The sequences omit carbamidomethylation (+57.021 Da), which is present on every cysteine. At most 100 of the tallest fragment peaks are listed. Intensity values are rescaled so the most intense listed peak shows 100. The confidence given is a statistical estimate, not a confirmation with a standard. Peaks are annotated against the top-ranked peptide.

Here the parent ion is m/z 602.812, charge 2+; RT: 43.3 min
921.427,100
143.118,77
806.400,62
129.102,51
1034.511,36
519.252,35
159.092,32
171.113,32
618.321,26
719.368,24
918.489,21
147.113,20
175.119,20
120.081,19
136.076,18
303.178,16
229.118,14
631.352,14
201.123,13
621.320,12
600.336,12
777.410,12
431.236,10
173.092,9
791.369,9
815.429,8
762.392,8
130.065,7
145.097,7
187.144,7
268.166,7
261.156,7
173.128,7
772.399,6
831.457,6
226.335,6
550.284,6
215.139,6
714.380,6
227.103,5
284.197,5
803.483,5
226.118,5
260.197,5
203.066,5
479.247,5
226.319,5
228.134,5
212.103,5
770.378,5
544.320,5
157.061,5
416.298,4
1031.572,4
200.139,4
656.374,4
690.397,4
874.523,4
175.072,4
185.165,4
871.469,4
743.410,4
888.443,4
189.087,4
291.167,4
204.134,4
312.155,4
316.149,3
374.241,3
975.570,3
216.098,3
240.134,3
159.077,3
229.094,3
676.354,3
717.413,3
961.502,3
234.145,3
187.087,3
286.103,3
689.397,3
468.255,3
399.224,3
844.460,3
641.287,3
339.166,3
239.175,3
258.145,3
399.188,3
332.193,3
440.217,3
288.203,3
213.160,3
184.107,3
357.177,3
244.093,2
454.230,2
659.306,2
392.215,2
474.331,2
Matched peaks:
175.119,y1
303.178,y2
519.252,y4
618.321,y5
719.368,y6
806.400,y7
921.427,y8
1034.511,y9
171.113,b2
284.197,b3
399.224,b4
143.118,a2
173.128,internal TV-CO
175.072,internal DS-CO
189.087,internal ST
201.123,internal TV
203.066,internal DS
229.118,internal ID
316.149,internal IDS
Proposed peptide: GIIDSTVSEQR - 99%
Explained intensity: 48% | Backbone bonds with an ion: 8 of 10 | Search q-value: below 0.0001 | Source protein: Plasma membrane calcium-transporting ATPase 1 (Atp2b1, P11505) | Position in protein: 779-789 | Precursor neutral mass: 1203.609 Da | Stretches of unproven order: G1-I2, S8-E9
Apparently also in the isolation window: NKGEFTNLQGVAASTSGK (3+, m/z 603.64): y1 147.113, y2 204.134, y3 291.167, y4 392.215, y5 479.247, y6 550.284, y7 621.320, y9 777.410, b7 791.369

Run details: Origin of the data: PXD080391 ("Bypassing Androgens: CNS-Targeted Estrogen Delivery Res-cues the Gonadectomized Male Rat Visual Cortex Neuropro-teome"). This sample is of Rattus norvegicus origin. Sample conditions: strain: Brown Norway; material: visual cortex; treatment: orchiectomy. The protease used was trypsin. Measured on Orbitrap Exploris 480.